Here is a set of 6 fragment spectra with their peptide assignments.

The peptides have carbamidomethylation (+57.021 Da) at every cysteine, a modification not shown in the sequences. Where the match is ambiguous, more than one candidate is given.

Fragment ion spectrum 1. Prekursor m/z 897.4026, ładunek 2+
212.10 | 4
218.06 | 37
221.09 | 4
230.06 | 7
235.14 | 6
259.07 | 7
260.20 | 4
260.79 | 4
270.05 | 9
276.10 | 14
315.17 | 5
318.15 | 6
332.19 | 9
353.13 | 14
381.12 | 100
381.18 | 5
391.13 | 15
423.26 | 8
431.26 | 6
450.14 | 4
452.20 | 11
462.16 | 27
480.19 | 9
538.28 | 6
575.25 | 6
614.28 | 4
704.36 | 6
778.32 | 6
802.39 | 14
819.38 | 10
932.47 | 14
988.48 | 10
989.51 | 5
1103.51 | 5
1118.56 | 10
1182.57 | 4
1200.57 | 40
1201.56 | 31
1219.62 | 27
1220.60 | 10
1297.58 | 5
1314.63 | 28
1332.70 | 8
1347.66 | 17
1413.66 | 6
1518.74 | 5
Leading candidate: CGYVNPDSVTYDYLK (confident, 99%)
Modifications: only the fixed ones
Precursor mass error: -4.0 ppm
Observed mass: 1792.791 Da
Annotation:
212.10 → internal NP
218.06 → b2
221.09 → internal GY
260.20 → y2
353.13 → a3
381.12 → b3
423.26 → y3
452.20 → a4
480.19 → b4
538.28 → y4
802.39 → y6
988.48 → y8
1103.51 → y9
1182.57 → y10-H2O
1200.57 → y10
1297.58 → y11-NH3
1314.63 → y11

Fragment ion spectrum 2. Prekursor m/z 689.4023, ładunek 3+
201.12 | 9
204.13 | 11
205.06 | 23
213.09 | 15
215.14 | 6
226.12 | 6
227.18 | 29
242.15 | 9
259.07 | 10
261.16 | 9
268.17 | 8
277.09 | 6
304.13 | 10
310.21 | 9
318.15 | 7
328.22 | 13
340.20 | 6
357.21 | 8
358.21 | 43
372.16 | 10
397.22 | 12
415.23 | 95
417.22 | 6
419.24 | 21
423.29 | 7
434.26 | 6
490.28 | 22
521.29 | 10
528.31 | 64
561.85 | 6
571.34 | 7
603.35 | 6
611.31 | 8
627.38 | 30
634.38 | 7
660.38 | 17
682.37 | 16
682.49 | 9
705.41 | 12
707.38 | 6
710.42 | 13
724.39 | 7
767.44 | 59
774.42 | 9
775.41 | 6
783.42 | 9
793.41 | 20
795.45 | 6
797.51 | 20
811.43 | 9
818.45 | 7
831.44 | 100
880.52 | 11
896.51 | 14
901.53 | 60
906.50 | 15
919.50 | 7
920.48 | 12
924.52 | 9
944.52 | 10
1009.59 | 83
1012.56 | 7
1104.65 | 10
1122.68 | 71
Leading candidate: LLTIKIDPDLIGM[+15.9949]VIGPGGK (confident, 99%)
Modifications: oxidation on M13
Precursor mass error: -0.3 ppm
Observed mass: 2065.185 Da
Annotation:
204.13 → y2
205.06 → internal GM[+15.9949]
213.09 → internal DP
215.14 → internal LT
227.18 → b2
261.16 → y3
268.17 → internal IGP
304.13 → internal GM[+15.9949]V
310.21 → b3-H2O
318.15 → internal IGM[+15.9949]
328.22 → b3
340.20 → y4-H2O
357.21 → internal KID
358.21 → y4
415.23 → y5
417.22 → internal IGM[+15.9949]V
423.29 → b4-H2O
528.31 → y6
561.85 → b10²⁺
627.38 → y7
682.49 → b6
710.42 → y8-CH4SO
767.44 → y9-CH4SO
774.42 → y8
797.51 → b7
831.44 → y9
880.52 → y10-CH4SO
944.52 → y10
1009.59 → b9
1104.65 → b10-H2O
1122.68 → b10

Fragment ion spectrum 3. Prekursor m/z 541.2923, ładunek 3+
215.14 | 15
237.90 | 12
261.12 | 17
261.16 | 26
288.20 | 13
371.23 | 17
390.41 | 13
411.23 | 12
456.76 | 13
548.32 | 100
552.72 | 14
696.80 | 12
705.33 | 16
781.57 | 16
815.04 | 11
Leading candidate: LKELSLM[+15.9949]DQPYIR (fairly confident, 90%)
Modifications: oxidation on M7
Precursor mass error: +0.3 ppm
Observed mass: 1620.855 Da
Annotation:
261.12 → internal PY
288.20 → y2
371.23 → b3
548.32 → y4

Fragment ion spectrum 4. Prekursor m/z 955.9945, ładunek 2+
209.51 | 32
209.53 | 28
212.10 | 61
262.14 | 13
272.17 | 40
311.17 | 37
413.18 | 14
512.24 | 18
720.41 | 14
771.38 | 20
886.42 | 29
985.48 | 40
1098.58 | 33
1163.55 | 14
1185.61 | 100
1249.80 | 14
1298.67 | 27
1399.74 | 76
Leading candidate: SNPNVTLSLVDLEGAEPR (confident, 99%)
Modifications: none
Precursor mass error: -0.0 ppm
Observed mass: 1909.974 Da
Annotation:
212.10 → internal NP
272.17 → y2
311.17 → internal PNV
413.18 → b4
512.24 → b5
771.38 → y7
886.42 → y8
985.48 → y9
1098.58 → y10
1185.61 → y11
1298.67 → y12
1399.74 → y13

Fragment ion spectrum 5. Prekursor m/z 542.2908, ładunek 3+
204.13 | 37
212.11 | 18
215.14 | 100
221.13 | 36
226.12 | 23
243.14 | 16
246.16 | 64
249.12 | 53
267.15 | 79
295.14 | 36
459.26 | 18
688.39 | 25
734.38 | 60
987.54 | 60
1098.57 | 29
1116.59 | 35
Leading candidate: LTFFEGEINELKGK (fairly confident, 90%)
Modifications: none
Precursor mass error: -0.2 ppm
Observed mass: 1623.851 Da
Annotation:
204.13 → y2
215.14 → b2
221.13 → internal TF-CO
249.12 → internal TF
267.15 → internal FF-CO
295.14 → internal FF
688.39 → y6
987.54 → y9
1098.57 → y10-H2O
1116.59 → y10

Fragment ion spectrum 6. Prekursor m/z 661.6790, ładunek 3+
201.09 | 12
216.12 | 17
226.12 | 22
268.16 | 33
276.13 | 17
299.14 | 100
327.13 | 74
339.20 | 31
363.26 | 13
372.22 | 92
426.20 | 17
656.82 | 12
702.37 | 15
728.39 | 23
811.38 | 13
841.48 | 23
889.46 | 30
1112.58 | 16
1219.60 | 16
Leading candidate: YYVPGIASYQLENLPQK (fairly confident, 90%)
Modifications: none
Precursor mass error: +0.1 ppm
Observed mass: 1982.015 Da
Annotation:
226.12 → internal PQ
268.16 → internal PGI
299.14 → a2
327.13 → b2
339.20 → internal LPQ
372.22 → y3
426.20 → b3
702.37 → y12²⁺
728.39 → y6
841.48 → y7

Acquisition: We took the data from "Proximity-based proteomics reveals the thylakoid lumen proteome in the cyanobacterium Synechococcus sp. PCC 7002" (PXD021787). Species listed for the study: Synechococcus sp. and Picosynechococcus sp. PCC 7002. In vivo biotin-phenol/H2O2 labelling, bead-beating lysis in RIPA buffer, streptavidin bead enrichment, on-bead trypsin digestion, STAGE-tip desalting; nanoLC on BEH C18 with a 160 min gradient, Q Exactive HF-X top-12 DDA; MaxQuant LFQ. Proteins were digested with trypsin. Source instrument: Q Exactive HF-X. Fragment m/z values are singly charged equivalents where a charge could be assigned, and as recorded otherwise.